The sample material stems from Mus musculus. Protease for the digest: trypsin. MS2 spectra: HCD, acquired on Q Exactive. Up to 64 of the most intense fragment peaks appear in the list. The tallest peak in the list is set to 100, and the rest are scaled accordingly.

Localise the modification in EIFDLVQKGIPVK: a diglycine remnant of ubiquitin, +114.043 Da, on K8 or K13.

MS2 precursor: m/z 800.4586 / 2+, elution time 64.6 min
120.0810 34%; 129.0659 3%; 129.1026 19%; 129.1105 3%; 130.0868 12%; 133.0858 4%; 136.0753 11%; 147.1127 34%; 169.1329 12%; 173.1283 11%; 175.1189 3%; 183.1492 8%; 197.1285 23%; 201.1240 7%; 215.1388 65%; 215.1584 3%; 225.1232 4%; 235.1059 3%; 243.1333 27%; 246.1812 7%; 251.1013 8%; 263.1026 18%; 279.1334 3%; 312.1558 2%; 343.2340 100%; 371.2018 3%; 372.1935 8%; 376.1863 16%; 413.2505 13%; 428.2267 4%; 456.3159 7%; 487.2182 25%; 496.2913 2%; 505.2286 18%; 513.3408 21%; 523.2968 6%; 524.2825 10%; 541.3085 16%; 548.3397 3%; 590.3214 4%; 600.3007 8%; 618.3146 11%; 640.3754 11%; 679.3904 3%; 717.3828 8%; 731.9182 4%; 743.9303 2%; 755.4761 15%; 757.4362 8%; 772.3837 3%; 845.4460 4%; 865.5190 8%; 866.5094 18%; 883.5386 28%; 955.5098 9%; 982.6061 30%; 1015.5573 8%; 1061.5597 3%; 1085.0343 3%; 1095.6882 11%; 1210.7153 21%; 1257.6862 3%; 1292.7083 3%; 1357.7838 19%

The site turns out to be K8: EIFDLVQK[+114.0429]GIPVK. The fragment evidence, y1 at 147.1127, y3 at 343.2340 and y5 at 513.3408, agrees with K8 but not with K13.

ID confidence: 0.99
Explained peaks:
* 343.2340 = y3
* 215.1388 = a2
* 120.0810 = immonium F
* 147.1127 = y1
* 982.6061 = y8
* 883.5386 = y7
* 243.1333 = b2
* 487.2182 = b4-H2O
* 197.1285 = PV internal
* 1210.7153 = y10
* 513.3408 = y5
* 1357.7838 = y11
* 129.1026 = y1-H2O
* 866.5094 = y7-NH3
* 505.2286 = b4
* 263.1026 = FD internal
* 376.1863 = IFD internal
* 541.3085 = QK[+114.0429]GI internal
* 755.4761 = y6
* 413.2505 = K[+114.0429]GI internal
* 169.1329 = PV-CO internal
* 130.0868 = y1-NH3
* 1095.6882 = y9
* 618.3146 = b5
* 600.3007 = b5-H2O
* 717.3828 = b6
* 372.1935 = b3-H2O
* 456.3159 = y4
* 246.1812 = y2
* 225.1232 = b2-H2O
* 845.4460 = b7
* 428.2267 = QK[+114.0429]G internal
* 590.3214 = a5
* 1257.6862 = b10
* 235.1059 = FD-CO internal
* 679.3904 = y11++
* 371.2018 = QK[+114.0429] internal